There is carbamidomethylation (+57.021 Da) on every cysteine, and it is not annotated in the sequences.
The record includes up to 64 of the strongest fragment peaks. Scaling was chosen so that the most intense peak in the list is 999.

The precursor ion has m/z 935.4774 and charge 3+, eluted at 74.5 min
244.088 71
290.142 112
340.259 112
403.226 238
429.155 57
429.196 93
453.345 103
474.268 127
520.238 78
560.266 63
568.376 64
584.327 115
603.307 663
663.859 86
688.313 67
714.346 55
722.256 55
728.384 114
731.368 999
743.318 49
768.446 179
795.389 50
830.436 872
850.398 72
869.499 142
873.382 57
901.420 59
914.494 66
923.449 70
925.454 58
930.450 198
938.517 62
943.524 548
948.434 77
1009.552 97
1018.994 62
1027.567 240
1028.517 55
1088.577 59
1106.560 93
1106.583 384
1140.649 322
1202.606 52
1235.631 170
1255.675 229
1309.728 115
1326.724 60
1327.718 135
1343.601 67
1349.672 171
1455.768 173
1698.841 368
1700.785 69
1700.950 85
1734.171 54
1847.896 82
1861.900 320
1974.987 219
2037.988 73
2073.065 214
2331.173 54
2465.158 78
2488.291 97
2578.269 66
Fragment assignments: y2 290.142, y3 403.226, y4 474.268, y5 603.307, y6 731.368, y7 830.436, y8 943.524, y9 1106.583, y10 1235.631, y11 1349.672, y18++ 1018.994, y22 2465.158, y23 2578.269, b3 340.259, b4 453.345, b5 568.376, b7 768.446, b8 869.499, b10 1027.567, b11 1140.649, b12 1255.675, b13 1326.724, b14 1455.768, b16 1698.841, b17 1861.900, b18 1974.987, b21 2331.173, y6-NH3 714.346, y9-H2O 1088.577, b9-H2O 938.517, b10-H2O 1009.552, internal LDEA 429.196, internal NEYL 520.238
Suggested sequence: ILLLDEATSALDAENEYLVQEALDR
Certainty: high
Competing matches: none found
Mods: none
Elemental formula: C122H198N30O45
Calculated mass: 2803.4127 Da
Precursor mass error: -0.8 ppm
Protein match: ATP-binding cassette sub-family B member 10, mitochondrial (ABCB10, Q9NRK6)
Position in protein: 654-678
Measured neutral mass: 2803.410 Da
Order not shown by the fragments: E6-A7, S9-A10, D24-R25

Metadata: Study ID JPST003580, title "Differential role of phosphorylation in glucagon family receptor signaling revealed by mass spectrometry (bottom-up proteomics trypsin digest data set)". organism=Homo sapiens. Experimental condition: strain: FreeStyle 293-F; material: cells; treatment: biotinylated GCGR agonist; dose: 1 µM; time: 10 min. Peptides were produced with trypsin as the protease.